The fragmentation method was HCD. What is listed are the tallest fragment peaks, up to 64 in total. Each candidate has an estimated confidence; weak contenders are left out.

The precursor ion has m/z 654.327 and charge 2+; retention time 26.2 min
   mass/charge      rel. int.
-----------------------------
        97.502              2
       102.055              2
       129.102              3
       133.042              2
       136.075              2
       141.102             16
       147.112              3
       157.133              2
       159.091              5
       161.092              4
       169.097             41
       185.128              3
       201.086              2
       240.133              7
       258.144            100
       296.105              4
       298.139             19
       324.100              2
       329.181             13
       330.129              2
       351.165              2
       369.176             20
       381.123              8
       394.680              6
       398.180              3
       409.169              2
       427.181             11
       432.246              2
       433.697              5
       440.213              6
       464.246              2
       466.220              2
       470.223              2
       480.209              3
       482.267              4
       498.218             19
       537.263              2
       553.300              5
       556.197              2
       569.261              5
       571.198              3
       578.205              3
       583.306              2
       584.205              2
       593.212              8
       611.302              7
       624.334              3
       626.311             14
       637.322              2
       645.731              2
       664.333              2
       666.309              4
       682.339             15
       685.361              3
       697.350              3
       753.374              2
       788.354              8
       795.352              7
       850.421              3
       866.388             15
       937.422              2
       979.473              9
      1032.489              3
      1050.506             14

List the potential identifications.
1. LAPAEEAPAEAPAA 0.99

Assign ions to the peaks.
102.055 -> imm E | 141.102 -> AP-CO internal | 157.133 -> a2 | 161.092 -> y2 | 169.097 -> AP internal | 185.128 -> b2 | 201.086 -> AE internal | 240.133 -> y3-H2O | 258.144 -> y3 | 298.139 -> PAE internal | 329.181 -> y4 | 330.129 -> AEE internal | 369.176 -> APAE internal | 427.181 -> PAEE internal | 440.213 -> y5-H2O | 464.246 -> b5-H2O | 498.218 -> PAEEA internal | 537.263 -> PAEAPA internal | 583.306 -> a6 | 611.302 -> b6 | 626.311 -> y7 | 664.333 -> b7-H2O | 682.339 -> b7 | 697.350 -> y8 | 850.421 -> b9 | 937.422 -> y10-H2O | 979.473 -> b10 | 1032.489 -> b11-H2O | 1050.506 -> b11

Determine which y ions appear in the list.
y2, y3, y4, y7 and y8.

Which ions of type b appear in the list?
b2, b6, b7, b9, b10 and b11.